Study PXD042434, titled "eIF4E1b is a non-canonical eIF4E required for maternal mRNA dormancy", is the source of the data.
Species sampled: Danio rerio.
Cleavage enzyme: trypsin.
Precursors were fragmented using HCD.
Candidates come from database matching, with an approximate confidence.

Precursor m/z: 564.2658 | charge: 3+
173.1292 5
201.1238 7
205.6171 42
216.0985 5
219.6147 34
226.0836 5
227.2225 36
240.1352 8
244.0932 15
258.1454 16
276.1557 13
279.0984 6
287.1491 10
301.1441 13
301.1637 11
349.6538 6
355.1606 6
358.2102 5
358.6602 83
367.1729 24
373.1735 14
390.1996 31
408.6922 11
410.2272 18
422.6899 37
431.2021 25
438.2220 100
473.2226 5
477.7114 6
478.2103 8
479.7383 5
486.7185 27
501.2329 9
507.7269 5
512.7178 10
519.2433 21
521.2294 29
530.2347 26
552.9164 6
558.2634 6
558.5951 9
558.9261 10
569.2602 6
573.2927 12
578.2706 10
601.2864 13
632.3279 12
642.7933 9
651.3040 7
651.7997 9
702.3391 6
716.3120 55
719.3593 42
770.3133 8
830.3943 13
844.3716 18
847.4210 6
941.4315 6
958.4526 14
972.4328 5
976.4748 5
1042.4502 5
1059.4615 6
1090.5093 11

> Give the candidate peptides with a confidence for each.
RSGHYDQQSLENEK
Match probability: 99%
Other possibilities: none close

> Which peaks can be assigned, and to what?
internal SL-CO = 173.1292, internal SL = 201.1238, internal QS = 216.0985, b4++ = 219.6147, internal DQ = 244.0932, y2-H2O = 258.1454, y2 = 276.1557, internal YD = 279.0984, b5++ = 301.1441, b3 = 301.1637, b6-H2O++ = 349.6538, b6++ = 358.6602, y3-NH3 = 373.1735, y3 = 390.1996, a4 = 410.2272, b7++ = 422.6899, b4 = 438.2220, b8-H2O++ = 477.7114, b8-NH3++ = 478.2103, b8++ = 486.7185, y4-H2O = 501.2329, y4 = 519.2433, b9-H2O++ = 521.2294, b9++ = 530.2347, precursor-H2O+++ = 558.2634, precursor-NH3+++ = 558.5951, precursor-NH3+++ 13C = 558.9261, a5 = 573.2927, b10-NH3++ = 578.2706, b5 = 601.2864, y5 = 632.3279, b11++ = 651.3040, b11++ 13C = 651.7997, y6-NH3 = 702.3391, b6 = 716.3120, y6 = 719.3593, y7-NH3 = 830.3943, b7 = 844.3716, y7 = 847.4210, y8-NH3 = 958.4526, b8 = 972.4328, b9 = 1059.4615, y9 = 1090.5093

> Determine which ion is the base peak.
It is b4 at m/z 438.2220: the first 4 residues (RSGH), charge 1+.

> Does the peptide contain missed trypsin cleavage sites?
1 altogether: after R1.

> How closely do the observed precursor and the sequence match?
theoretical_mz=564.2642; error=+2.9 ppm.

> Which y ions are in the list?
y2, y3, y4, y5, y6, y7 and y9.